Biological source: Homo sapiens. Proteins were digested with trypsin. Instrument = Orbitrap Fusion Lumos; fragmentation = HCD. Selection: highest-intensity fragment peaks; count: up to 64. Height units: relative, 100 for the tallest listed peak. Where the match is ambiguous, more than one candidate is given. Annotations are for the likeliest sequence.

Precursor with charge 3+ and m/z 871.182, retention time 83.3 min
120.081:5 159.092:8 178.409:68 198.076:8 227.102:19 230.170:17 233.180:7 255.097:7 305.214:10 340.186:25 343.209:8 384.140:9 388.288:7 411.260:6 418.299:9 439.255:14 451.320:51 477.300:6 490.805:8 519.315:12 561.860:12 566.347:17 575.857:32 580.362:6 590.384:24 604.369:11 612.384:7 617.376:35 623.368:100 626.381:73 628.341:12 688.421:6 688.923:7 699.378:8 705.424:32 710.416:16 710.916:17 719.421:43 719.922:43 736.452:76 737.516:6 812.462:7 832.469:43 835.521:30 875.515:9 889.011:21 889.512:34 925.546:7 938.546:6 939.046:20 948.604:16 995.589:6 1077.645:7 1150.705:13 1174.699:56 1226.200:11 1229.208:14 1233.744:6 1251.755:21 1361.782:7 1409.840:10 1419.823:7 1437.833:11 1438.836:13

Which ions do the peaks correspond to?
451.320: y1, 566.347: y2, 623.368: y3, 736.452: y4, 835.521: y5, 948.604: y6, 1077.645: y7, 1174.699: y8, 737.516: b1, 490.805: b3(2+), 519.315: b4(2+), 1150.705: b5, 575.857: b5(2+), 1251.755: b6, 626.381: b6(2+), 1437.833: b7, 719.421: b7(2+), 832.469: b9(2+), 889.011: b10(2+), 938.546: b11(2+), 1233.744: b6-18, 617.376: b6-18(2+), 1419.823: b7-18, 710.416: b7-18(2+), 1409.840: a7, 227.102: internal PE, 340.186: internal PEL, 439.255: internal PELV, 159.092: imm. W, 305.214: intact tag, 710.916: b7-18(2+)+i, 719.922: b7(2+)+i, 889.512: b10(2+)+i, 1438.836: b7+i

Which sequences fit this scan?
[TMTpro]-K[TMTpro]NEGLTWPELVIGDK[TMTpro]
P(correct): 99%